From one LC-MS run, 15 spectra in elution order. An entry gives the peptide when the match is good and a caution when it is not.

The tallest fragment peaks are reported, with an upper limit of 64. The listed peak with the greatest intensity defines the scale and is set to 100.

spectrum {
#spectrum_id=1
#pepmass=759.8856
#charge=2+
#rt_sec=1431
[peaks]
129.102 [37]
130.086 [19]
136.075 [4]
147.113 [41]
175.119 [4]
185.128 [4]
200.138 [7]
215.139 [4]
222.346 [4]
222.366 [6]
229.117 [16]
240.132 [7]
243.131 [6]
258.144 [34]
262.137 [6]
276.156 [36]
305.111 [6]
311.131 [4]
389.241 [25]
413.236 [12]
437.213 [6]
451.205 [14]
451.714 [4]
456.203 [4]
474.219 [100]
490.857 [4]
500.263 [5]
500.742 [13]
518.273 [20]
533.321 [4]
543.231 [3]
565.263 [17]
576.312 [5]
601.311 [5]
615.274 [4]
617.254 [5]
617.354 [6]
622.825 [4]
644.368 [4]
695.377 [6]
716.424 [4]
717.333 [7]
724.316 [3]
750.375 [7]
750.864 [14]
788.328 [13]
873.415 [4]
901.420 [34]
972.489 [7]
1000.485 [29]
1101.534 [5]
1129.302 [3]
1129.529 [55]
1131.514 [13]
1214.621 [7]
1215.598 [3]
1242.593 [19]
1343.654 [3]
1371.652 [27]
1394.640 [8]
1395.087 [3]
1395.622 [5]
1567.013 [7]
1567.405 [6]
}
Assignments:
147.113,y1 +K
276.156,y2 +E
389.241,y3 +I
518.273,y4 +E
617.354,y5 +V
788.328,b7
901.420,b8 +I
451.205,b8++
1000.485,b9 +V
500.742,b9++
1129.529,b10 +E
565.263,b10++
1242.593,b11 +I
1371.652,b12 +E
129.102,y1-H2O
130.086,y1-NH3
258.144,y2-H2O
500.263,y4-H2O
972.489,a9
1101.534,a10
1214.621,a11
1343.654,a12
750.375,p-H2O++
750.864,p-NH3++
215.139,internal EI-CO
229.117,internal VE
243.131,internal EI
Proposed sequence: AMREENGIVEIEK selected as M+1, 99%
Explained intensity: 64%
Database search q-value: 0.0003
Protein: Glutamine synthetase (PSYICH_LOCUS2371, A0A9P0G9M5)
Stretches of unproven order: A1-G7

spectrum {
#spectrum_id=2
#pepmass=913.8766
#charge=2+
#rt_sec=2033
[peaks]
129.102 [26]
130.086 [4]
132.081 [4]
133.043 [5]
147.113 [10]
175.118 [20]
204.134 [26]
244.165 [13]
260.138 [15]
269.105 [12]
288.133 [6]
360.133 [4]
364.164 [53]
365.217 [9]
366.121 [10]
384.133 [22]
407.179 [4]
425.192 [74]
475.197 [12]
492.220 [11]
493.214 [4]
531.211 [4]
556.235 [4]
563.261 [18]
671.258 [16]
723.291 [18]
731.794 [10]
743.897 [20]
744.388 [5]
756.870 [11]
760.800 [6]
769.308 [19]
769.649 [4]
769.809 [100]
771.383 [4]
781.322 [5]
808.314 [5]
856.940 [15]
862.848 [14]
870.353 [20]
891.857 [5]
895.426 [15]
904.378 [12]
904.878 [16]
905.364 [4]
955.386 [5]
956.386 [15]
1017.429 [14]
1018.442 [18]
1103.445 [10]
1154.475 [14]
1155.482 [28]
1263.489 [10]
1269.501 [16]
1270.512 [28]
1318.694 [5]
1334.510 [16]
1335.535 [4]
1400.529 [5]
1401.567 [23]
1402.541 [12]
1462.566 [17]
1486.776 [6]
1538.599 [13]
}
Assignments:
147.113,y1 +K
204.134,y2 +G
364.164,y3 +C(cam)
492.220,y4 +Q
563.261,y5 +A
723.291,y6 +C(cam)
870.353,y7 +F
1017.429,y8 +F
1154.475,y9 +H
1269.501,y10 +D
1400.529,y11 +M
769.308,y12++ +H
288.133,b2 +TW
425.192,b3 +H
556.235,b4 +M
671.258,b5 +D
808.314,b6 +H
955.386,b7 +F
129.102,y1-H2O
130.086,y1-NH3
475.197,y4-NH3
760.800,y12-NH3++
407.179,b3-H2O
260.138,a2
269.105,internal HM
360.133,internal C(cam)AQ
384.133,internal HMD
133.043,C(cam) immonium
769.809,y12++ iso1
956.386,b7 iso1
1018.442,y8 iso1
1155.482,y9 iso1
1270.512,y10 iso1
Proposed sequence: TWHMDHFFC(cam)AQC(cam)GK selected as M+2, 99%
Explained intensity: 66%
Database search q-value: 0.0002
Protein: LIM zinc-binding domain-containing protein (PSYICH_LOCUS10856, A0A9P0GD05)
Stretches of unproven order: T1-W2

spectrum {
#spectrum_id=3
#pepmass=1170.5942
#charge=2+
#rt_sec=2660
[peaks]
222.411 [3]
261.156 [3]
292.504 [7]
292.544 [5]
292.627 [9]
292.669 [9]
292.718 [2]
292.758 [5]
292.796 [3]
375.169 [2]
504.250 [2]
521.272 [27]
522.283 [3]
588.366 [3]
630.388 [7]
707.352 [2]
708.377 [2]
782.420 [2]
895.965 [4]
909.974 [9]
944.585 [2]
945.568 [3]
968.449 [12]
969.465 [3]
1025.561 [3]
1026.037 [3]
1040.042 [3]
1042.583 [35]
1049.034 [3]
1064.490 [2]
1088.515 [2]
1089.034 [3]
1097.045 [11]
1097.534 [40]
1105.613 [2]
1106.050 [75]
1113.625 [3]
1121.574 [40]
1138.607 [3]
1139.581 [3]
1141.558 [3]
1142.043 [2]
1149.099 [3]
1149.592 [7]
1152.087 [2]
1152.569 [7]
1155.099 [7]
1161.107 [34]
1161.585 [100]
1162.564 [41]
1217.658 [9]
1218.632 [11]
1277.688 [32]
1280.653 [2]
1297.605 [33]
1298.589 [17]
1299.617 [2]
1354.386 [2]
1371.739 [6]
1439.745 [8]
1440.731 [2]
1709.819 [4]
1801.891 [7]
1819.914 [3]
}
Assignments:
261.156,y2 +NK
521.272,y4 +PY
707.352,y5 +W
968.449,y8 +SSS
1297.605,y11 +ISE
1709.819,y15
630.388,b5
1042.583,b9
1371.739,b12 +ISE
909.974,b16++
1097.045,b19++ +PYN
504.250,y4-NH3
1025.561,b9-NH3
1801.891,b16-NH3
1088.515,b19-NH3++
1161.107,p-H2O++
1161.585,p-NH3++
375.169,internal PYN
Proposed sequence: RGIFRPISDISESSSWPYNK selected as M+1, 90%
Explained intensity: 43%
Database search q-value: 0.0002
Protein: Myofilin (PSYICH_LOCUS15409, A0A9P0D7X3)
Stretches of unproven order: R1-R5, P6-D9, I10-E12, P17-Y18

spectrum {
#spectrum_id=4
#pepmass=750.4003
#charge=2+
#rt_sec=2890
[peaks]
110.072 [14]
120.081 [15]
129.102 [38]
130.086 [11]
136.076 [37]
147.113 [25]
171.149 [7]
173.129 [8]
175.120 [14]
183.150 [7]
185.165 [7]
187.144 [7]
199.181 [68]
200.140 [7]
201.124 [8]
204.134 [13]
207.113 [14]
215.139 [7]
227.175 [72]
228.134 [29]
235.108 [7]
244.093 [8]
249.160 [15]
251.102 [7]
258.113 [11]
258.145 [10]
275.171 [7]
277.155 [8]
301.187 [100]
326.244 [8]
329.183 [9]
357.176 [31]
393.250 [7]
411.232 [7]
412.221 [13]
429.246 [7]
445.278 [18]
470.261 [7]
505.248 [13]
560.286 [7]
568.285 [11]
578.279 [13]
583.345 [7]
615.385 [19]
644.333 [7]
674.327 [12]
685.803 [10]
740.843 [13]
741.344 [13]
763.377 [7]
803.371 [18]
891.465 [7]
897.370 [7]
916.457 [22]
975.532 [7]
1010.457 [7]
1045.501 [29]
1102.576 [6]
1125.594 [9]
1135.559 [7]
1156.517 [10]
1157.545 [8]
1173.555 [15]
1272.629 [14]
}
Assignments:
147.113,y1 +K
204.134,y2 +G
301.187,y3 +P
429.246,y4 +Q
560.286,y5 +M
674.327,y6 +N
803.371,y7 +E
916.457,y8 +I
1045.501,y9 +E
1173.555,y10 +Q
1272.629,y11 +V
227.175,b2 +LI
326.244,b3 +V
583.345,b5 +QE
129.102,y1-H2O
130.086,y1-NH3
411.232,y4-H2O
412.221,y4-NH3
578.279,y10-H2O++
199.181,a2
200.140,internal VQ-CO
228.134,internal VQ
244.093,internal EN
357.176,internal VQE
470.261,internal IVQE
Proposed sequence: LIVQEIENMQPGK selected as M+1, 99%
Explained intensity: 59%
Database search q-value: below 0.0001
Protein: Ku domain-containing protein (PSYICH_LOCUS2976, A0A9P0G8Q2)
Stretches of unproven order: none

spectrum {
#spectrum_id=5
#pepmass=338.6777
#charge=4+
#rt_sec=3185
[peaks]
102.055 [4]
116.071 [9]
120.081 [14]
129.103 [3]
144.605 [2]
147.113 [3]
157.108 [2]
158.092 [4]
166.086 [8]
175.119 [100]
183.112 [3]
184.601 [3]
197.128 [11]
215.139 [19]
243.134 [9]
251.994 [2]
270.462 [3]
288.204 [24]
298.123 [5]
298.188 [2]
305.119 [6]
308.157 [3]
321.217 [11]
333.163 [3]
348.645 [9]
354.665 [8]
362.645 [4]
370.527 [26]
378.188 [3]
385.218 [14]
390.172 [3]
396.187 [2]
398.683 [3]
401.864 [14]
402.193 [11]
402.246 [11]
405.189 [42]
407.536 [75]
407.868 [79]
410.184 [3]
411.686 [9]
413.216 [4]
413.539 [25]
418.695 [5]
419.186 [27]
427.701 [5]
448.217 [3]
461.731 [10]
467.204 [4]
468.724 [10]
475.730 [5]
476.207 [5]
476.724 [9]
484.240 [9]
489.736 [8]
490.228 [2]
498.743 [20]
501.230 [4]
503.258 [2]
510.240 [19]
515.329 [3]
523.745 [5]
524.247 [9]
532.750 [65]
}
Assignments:
175.119,y1 +R
288.204,y2 +I
144.605,y2++
402.246,y3 +N
515.329,y4 +L
398.683,y6++ +NE(ca)
448.217,y7++ +V
498.743,y8++ +T
243.134,b2 +LE
157.108,y1-H2O
158.092,y1-NH3
385.218,y3-NH3
390.172,y6-NH3++
489.736,y8-H2O++
490.228,y8-NH3++
215.139,a2
102.055,E immonium
Proposed sequence: LEITVNELNIR and a calcium ion in place of two protons (+37.947 Da), position not fixed by the fragments, 90%
Protein: Paramyosin (PSYICH_LOCUS13448, A0A9P0GES1)

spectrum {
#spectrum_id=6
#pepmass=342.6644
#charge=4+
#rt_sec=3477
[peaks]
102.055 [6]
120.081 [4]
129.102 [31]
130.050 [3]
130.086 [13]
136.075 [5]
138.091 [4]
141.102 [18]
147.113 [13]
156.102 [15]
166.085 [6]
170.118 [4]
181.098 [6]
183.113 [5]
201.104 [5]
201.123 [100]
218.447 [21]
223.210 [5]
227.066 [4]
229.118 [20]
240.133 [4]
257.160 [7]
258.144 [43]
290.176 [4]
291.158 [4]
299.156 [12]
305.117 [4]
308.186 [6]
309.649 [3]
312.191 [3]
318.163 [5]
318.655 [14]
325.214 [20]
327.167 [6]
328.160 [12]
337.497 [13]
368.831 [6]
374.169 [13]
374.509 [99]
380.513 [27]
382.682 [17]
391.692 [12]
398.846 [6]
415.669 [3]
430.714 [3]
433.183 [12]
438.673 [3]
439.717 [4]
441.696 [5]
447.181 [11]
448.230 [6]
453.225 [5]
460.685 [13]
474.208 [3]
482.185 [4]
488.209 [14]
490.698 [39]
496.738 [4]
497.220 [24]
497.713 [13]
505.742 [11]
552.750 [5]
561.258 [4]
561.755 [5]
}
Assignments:
147.113,y1 +K
138.091,y2++ +Q
391.692,y6++
448.230,y7++ +L
505.742,y8++ +D
229.118,b2 +DI
129.102,y1-H2O
130.086,y1-NH3
257.160,y2-H2O
258.144,y2-NH3
382.682,y6-H2O++
439.717,y7-NH3++
496.738,y8-H2O++
561.258,y9-H2O++
561.755,y9-NH3++
201.123,a2
102.055,E immonium
Proposed sequence: DIEDLELNLQK plus a calcium ion in place of two protons (+37.947 Da), site not determined, 90%
Protein: Myosin heavy chain, muscle (PSYICH_LOCUS1747, A0A9P0CBR1)

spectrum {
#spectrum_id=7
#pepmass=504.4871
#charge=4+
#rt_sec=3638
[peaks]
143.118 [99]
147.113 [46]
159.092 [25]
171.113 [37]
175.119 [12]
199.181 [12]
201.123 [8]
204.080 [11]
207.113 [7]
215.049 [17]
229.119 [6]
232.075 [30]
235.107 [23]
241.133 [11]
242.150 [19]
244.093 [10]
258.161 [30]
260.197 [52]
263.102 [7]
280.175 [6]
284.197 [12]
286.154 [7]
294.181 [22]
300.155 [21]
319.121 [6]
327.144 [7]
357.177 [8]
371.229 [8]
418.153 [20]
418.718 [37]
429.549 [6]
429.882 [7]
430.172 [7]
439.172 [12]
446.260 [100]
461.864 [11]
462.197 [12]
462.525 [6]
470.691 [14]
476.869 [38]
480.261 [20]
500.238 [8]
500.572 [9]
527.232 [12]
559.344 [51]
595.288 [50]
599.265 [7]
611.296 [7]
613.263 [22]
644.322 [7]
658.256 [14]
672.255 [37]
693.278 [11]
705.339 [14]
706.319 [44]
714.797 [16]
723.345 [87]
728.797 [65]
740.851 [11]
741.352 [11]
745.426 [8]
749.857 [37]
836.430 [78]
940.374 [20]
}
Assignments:
147.113,y1 +K
260.197,y2 +I
446.260,y4 +GE
559.344,y5 +L
280.175,y5++
429.549,y11+++
749.857,y13++ +PD
500.238,y13+++
595.288,y15+++ +WV
232.075,b2 +AC(cam)
418.153,b3 +W
672.255,b11++
728.797,b12++ +L
371.229,y3-H2O
740.851,y13-H2O++
204.080,a2
284.197,internal LLG
300.155,internal LGE
159.092,W immonium
429.882,y11+++ iso1
500.572,y13+++ iso1
741.352,y13-H2O++ iso1
Proposed sequence: AC(cam)WVPDDKEGFLLGEIK and a calcium ion in place of two protons (+37.947 Da), position not fixed by the fragments, 90%
Protein: Myosin heavy chain, muscle (PSYICH_LOCUS1747, A0A9P0CBR1)

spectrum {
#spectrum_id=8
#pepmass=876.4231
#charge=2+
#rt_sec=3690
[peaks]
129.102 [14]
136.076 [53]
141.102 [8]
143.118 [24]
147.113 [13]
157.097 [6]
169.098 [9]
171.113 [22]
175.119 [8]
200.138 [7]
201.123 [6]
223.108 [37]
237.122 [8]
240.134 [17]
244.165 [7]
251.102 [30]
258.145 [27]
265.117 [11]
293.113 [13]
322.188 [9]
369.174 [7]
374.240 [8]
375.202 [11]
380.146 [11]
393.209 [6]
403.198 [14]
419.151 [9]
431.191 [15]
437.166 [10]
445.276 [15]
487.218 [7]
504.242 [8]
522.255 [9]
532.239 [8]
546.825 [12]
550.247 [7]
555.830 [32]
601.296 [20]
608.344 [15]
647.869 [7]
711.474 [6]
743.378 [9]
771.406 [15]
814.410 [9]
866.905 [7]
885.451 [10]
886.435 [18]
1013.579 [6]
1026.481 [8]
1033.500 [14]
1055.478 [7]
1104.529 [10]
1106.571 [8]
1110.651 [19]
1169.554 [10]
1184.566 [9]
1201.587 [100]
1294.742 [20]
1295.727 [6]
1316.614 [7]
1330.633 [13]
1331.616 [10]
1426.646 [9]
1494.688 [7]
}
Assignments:
147.113,y1 +K
374.240,y3 +NL
445.276,y4 +A
608.344,y5 +Y
771.406,y6 +Y
886.435,y7 +D
1033.500,y8 +F
1104.529,y9 +A
1201.587,y10 +P
601.296,y10++
1330.633,y11 +E
171.113,b2 +GL
258.145,b3 +S
550.247,b5 +YE
129.102,y1-H2O
1184.566,y10-NH3
240.134,b3-H2O
403.198,b4-H2O
532.239,b5-H2O
143.118,a2
522.255,a5
866.905,p-H2O++
141.102,internal PA-CO
169.098,internal PA
201.123,internal LS
223.108,internal SY-CO
251.102,internal SY
265.117,internal YE-CO
293.113,internal YE
380.146,internal SYE
431.191,internal PAFD
136.076,Y immonium
Proposed sequence: GLSYEPAFDYYANLK selected as M+1, 99%
Explained intensity: 66%
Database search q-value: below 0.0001
Protein: Isoleucine--tRNA ligase, cytoplasmic (PSYICH_LOCUS5470, A0A9P0CJN0)
Stretches of unproven order: G1-L2, N13-L14

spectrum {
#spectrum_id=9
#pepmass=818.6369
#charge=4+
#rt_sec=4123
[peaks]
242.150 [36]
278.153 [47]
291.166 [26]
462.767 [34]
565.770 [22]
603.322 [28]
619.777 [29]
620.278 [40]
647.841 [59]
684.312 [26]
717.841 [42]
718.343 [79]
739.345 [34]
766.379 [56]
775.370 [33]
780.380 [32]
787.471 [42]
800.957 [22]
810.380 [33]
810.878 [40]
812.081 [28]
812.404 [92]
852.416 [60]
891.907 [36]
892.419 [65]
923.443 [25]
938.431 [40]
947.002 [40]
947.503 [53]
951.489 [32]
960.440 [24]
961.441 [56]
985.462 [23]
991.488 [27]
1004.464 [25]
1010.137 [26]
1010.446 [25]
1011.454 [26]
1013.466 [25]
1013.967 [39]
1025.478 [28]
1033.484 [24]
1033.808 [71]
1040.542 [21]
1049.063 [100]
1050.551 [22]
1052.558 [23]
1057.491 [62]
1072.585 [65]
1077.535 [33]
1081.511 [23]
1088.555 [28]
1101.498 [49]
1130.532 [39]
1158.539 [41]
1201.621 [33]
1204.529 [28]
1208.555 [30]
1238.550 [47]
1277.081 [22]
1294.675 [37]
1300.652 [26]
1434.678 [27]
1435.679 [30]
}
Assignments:
278.153,y2 +MK
603.322,y5 +PEV
766.379,y6 +Y
938.431,y8 +GD
1101.498,y9 +Y
1238.550,y10 +H
619.777,y10++
1434.678,y12 +PV
717.841,y12++
810.380,y14++ +AN
891.907,y15++ +Y
1013.466,y17++ +GW
1033.484,y26+++
242.150,b3 +VAA
1130.532,b10
565.770,b10++
1300.652,b12 +LG
1004.464,y17-H2O++
620.278,y10++ iso1
718.343,y12++ iso1
810.878,y14++ iso1
1013.967,y17++ iso1
1435.679,y12 iso1
Proposed sequence: VAAEQAFHFELGWYANPVHYGDYPEVMK selected as M+3, 75% or VAAEQAFHFELGWYAN(deam)PVHYGDYPEVMK selected as M+2, 20%
Protein: Uncharacterized protein (PSYICH_LOCUS1490, A0A9P0G3D4)

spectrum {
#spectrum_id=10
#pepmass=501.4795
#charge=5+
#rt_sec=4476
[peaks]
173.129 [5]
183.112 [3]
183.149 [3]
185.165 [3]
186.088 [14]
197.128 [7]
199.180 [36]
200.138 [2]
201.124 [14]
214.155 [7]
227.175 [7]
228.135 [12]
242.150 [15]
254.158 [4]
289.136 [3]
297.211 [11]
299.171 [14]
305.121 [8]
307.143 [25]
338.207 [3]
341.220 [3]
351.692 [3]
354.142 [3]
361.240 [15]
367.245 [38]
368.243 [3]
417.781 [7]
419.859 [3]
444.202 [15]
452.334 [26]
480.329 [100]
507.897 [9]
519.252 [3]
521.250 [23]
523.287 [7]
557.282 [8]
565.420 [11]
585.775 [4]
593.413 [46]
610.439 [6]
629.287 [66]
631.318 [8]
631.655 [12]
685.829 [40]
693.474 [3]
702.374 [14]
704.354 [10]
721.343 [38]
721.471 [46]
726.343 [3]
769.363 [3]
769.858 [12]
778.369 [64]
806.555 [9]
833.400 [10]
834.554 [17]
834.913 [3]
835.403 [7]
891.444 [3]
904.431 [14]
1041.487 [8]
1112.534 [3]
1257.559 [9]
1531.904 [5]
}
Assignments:
307.143,y2 +C(cam)K
444.202,y3 +H
557.282,y4 +L
704.354,y5 +F
833.400,y6 +E
904.431,y7 +A
1041.487,y8 +H
521.250,y8++
585.775,y9++ +E
1257.559,y10 +S
629.287,y10++
419.859,y10+++
685.829,y11++ +I
721.343,y12++ +A
778.369,y13++ +N
519.252,y13+++
834.913,y14++ +I
891.444,y15++ +L
254.158,b2 +RP
367.245,b3 +L
480.329,b4 +I
593.413,b5 +L
297.211,b5++
721.471,b6 +Q
361.240,b6++
834.554,b7 +L
417.781,b7++
769.363,y13-H2O++
769.858,y13-NH3++
452.334,a4
565.420,a5
693.474,a6
806.555,a7
173.129,internal IS-CO
183.112,internal IS-H2O
186.088,internal NA
199.180,internal LI-CO
200.138,internal IN-CO
201.124,internal IS
214.155,internal LQ-CO
227.175,internal LI
228.135,internal IN
242.150,internal LQ
299.171,internal INA
341.220,internal LIN
354.142,internal SEH
Proposed sequence: RPLILQLINAISEHAEFLHC(cam)K selected as M+1, 99%
Explained intensity: 89%
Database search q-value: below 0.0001
Protein: Dynamin (PSYICH_LOCUS11145, A0A9P0D2L6)
Stretches of unproven order: R1-P2, C20-K21

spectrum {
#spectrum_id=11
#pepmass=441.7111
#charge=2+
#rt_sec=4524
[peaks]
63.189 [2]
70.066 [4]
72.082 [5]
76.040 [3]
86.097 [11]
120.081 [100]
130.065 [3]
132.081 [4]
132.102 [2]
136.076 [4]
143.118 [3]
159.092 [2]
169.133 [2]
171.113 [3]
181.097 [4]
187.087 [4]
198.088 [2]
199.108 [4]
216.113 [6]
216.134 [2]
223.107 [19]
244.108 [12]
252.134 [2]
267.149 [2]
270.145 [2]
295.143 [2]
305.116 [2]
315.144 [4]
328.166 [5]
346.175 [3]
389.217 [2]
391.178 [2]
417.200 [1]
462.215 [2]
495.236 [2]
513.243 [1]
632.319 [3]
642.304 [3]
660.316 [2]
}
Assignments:
76.040,y1 +G
223.107,y2 +F
244.108,b2 +GW
315.144,b3 +A
513.243,b5 +PT
660.316,b6 +F
495.236,b5-H2O
642.304,b6-H2O
216.113,a2
632.319,a6
171.113,internal PT-CO
181.097,internal PT-H2O
199.108,internal PT
252.134,internal APT-H2O
267.149,internal FF-CO
270.145,internal APT
295.143,internal FF
328.166,internal PTF-H2O
346.175,internal PTF
70.066,P immonium
120.081,F immonium
159.092,W immonium
Proposed sequence: GWAPTFFG, 98%
Explained intensity: 77%
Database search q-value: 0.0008
Protein: Phosphate carrier protein, mitochondrial (PSYICH_LOCUS10492, A0A9P0CVK1)
Stretches of unproven order: G1-W2, P4-T5

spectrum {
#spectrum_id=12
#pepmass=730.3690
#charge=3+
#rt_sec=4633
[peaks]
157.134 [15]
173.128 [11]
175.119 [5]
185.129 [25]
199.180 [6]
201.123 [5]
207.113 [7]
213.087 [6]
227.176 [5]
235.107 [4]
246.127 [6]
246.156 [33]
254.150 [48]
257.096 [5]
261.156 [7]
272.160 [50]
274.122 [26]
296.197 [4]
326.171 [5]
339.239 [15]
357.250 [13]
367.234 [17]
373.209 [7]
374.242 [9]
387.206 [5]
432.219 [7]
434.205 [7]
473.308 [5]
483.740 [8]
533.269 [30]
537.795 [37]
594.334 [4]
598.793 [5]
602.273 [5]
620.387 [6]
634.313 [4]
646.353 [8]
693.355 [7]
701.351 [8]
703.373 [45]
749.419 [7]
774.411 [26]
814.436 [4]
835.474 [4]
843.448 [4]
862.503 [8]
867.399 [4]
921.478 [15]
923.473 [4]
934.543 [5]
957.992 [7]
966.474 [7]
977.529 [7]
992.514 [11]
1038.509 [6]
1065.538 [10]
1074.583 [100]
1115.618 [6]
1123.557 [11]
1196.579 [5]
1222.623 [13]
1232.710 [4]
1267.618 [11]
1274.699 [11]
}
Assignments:
175.119,y1 +R
246.156,y2 +A
432.219,y4 +AD
533.269,y5 +T
646.353,y6 +L
703.373,y7 +G
774.411,y8 +A
921.478,y9 +F
992.514,y10 +A
1123.557,y11 +M
1222.623,y12 +V
957.992,y18++
274.122,b2 +IC(cam)
387.206,b3 +I
867.399,b7
434.205,b7++
966.474,b8 +V
483.740,b8++
1065.538,b9 +V
1196.579,b10 +M
598.793,b10++
1267.618,b11 +A
634.313,b11++
246.127,a2
254.150,internal GLT-H2O
272.160,internal GLT
Proposed sequence: IC(cam)ILDDHVVMAFAGLTADAR selected as M+1, 99%
Explained intensity: 50%
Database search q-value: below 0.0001
Protein: Proteasome subunit alpha type (PSYICH_LOCUS9129, A0A9P0CYY3)
Stretches of unproven order: I1-C2, L4-H7, A17-D18

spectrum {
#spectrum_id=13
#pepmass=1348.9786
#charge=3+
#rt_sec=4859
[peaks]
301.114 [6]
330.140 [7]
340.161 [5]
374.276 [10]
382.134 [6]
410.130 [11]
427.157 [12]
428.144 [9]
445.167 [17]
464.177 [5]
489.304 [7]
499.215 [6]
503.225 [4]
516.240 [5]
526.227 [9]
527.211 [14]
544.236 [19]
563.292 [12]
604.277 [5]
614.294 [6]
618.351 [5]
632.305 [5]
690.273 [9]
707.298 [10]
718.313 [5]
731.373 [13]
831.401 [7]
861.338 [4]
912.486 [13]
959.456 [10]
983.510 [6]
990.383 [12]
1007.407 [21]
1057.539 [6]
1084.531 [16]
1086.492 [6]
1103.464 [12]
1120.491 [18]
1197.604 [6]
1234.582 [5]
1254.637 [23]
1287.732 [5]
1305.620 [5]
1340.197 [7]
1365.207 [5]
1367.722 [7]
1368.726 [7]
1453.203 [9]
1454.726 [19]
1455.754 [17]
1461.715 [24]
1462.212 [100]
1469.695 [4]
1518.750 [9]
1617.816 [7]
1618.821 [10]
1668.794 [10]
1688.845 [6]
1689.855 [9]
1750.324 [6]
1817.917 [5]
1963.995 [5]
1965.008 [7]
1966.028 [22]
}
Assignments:
374.276,y3 +VKK
489.304,y4 +D
618.351,y5 +E
912.486,y7 +FF
1084.531,y9 +GD
1197.604,y10 +L
1254.637,y11 +G
1367.722,y12 +L
1617.816,y14 +YS
1688.845,y15 +A
1963.995,y17 +FQ
1462.212,y26++
1518.750,y27++ +I
1668.794,y30++ +GNE
1750.324,y31++ +Y
330.140,b4
445.167,b5 +D
544.236,b6 +V
707.298,b7 +Y
1007.407,b10 +GNE
1120.491,b11 +I
1453.203,y26-H2O++
427.157,b5-H2O
428.144,b5-NH3
526.227,b6-H2O
527.211,b6-NH3
690.273,b7-NH3
861.338,b9-NH3
990.383,b10-NH3
1103.464,b11-NH3
516.240,a6
301.114,internal NAD
340.161,internal PGGQ
464.177,internal YGNE
503.225,internal PGGQY
604.277,internal PGGQYT
1368.726,y12 iso1
1618.821,y14 iso1
1689.855,y15 iso1
1965.008,y17 iso1
1966.028,y17 iso2
Proposed sequence: SGNADVYGNEIPGGQYTN(deam)LQFQAYSLGLGDFFEDVKK selected as M+2, 55% or SGNADVYGNEIPGGQ(deam)YTNLQFQAYSLGLGDFFEDVKK selected as M+2, 15% or SGNADVYGNEIPGGQYTNLQ(deam)FQAYSLGLGDFFEDVKK selected as M+2, 10% or SGNADVYGNEIPGGQYTNLQFQ(deam)AYSLGLGDFFEDVKK selected as M+2, 5%
Protein: Pyruvate carboxylase (PSYICH_LOCUS11609, A0A9P0CYZ9)

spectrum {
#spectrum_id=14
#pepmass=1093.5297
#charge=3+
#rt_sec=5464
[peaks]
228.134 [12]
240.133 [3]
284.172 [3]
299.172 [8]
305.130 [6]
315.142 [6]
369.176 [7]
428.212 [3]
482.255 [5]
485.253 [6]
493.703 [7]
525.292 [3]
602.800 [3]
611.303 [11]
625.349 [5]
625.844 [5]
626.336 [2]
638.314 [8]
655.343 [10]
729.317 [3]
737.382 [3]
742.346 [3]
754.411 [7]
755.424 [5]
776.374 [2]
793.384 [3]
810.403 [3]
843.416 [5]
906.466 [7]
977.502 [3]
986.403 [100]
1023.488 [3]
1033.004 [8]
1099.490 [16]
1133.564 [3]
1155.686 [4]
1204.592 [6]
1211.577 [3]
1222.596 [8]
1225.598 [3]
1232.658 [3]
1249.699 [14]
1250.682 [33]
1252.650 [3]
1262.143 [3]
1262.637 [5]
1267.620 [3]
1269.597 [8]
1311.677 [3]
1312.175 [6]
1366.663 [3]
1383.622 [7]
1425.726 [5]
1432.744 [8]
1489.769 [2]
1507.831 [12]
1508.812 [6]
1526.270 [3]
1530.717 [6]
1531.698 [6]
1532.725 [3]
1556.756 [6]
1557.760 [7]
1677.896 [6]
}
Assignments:
485.253,y3 +FYR
729.317,y5 +ED
986.403,y7 +PC(cam)
493.703,y7++
1099.490,y8 +I
1269.597,y10 +GL
1383.622,y11 +N
1530.717,y12 +F
793.384,b8
906.466,b9 +I
977.502,b10 +A
1222.596,b13 +SSA
1432.744,b15 +PI
1133.564,b12-H2O
1204.592,b13-H2O
315.142,internal WQ
Proposed sequence: YPASVFGAIASSAPIWQFNGLIPC(cam)EDFYR selected as M+2, 55% or YPASVFGAIASSAPIWQFN(deam)GLIPC(cam)EDFYR selected as M+1, 20% or YPASVFGAIASSAPIWQ(deam)FNGLIPC(cam)EDFYR selected as M+1, 15%
Protein: Lysosomal Pro-X carboxypeptidase (PSYICH_LOCUS5281, A0A9P0CR01)

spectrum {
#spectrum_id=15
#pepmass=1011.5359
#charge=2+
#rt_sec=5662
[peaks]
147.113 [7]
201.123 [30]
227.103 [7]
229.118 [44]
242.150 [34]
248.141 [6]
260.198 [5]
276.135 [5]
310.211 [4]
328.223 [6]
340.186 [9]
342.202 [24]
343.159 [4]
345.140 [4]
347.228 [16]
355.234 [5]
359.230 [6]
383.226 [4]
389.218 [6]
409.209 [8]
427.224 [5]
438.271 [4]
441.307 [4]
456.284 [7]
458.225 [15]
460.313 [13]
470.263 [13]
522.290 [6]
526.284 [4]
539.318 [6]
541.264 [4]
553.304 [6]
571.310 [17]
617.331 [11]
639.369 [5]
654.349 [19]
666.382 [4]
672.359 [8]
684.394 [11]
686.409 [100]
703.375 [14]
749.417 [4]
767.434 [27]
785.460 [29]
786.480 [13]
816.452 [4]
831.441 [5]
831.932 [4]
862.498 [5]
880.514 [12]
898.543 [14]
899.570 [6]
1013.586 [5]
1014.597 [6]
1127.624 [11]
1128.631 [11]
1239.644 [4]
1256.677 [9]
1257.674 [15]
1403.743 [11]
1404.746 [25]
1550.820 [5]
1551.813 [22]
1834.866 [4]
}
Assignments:
147.113,y1 +K
260.198,y2 +I
347.228,y3 +S
460.313,y4 +L
686.409,y6 +PE
1013.586,y9 +DIV
1127.624,y10 +N
1256.677,y11 +E
1403.743,y12 +F
1550.820,y13 +F
229.118,b2 +DI
342.202,b3 +L
470.263,b4 +Q
617.331,b5 +F
1239.644,y11-NH3
201.123,a2
227.103,internal PE
242.150,internal LQ
248.141,internal QF-CO
276.135,internal QF
310.211,internal IVP
340.186,internal PEL
343.159,internal NDI
355.234,internal ILQ
389.218,internal LQF
1014.597,y9 iso1
1128.631,y10 iso1
1257.674,y11 iso1
1404.746,y12 iso1
1551.813,y13 iso1
Proposed sequence: DILQFFENDIVPELSIK selected as M+2, 98%
Explained intensity: 61%
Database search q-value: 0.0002
Protein: Interferon-related developmental regulator 1 (PSYICH_LOCUS3794, A0A9P0G586)
Stretches of unproven order: D1-I2, D9-V11, P12-E13

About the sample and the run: This one is from Psylliodes chrysocephalus. The peptides come from proteins digested with trypsin. For these measurements the instrument was Q Exactive and fragmentation was done by HCD.